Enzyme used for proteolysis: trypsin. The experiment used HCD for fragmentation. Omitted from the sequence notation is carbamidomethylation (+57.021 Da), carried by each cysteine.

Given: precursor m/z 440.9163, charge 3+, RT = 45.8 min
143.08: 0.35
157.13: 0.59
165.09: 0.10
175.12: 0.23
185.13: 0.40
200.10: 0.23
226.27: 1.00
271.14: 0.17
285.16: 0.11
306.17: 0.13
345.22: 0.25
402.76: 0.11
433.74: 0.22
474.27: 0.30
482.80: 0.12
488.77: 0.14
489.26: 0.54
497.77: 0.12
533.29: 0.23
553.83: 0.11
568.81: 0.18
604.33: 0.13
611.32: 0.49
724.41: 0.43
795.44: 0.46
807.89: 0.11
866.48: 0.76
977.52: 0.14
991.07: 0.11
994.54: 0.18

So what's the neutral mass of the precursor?
1319.727 Da, which is the difference m/z − 1.00728 multiplied by 3.

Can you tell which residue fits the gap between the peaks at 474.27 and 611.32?
The observed gap, 137.05, agrees with the residue mass of histidine (H), 137.06.

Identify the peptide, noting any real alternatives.
LAAAQAALHEAVR - 99%

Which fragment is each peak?
* 143.08 = internal AA
* 157.13 = a2
* 175.12 = y1
* 185.13 = b2
* 200.10 = internal AQ
* 271.14 = internal AAQ
* 306.17 = y5++
* 345.22 = y3
* 433.74 = y8++
* 474.27 = y4
* 488.77 = b10++
* 489.26 = y9-NH3++
* 497.77 = y9++
* 533.29 = y10++
* 568.81 = y11++
* 604.33 = y12++
* 611.32 = y5
* 724.41 = y6
* 795.44 = y7
* 866.48 = y8
* 977.52 = y9-NH3
* 994.54 = y9

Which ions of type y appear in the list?
y1, y3, y4, y5, y6, y7, y8, y9, y10, y11 and y12.

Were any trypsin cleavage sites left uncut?
It has none.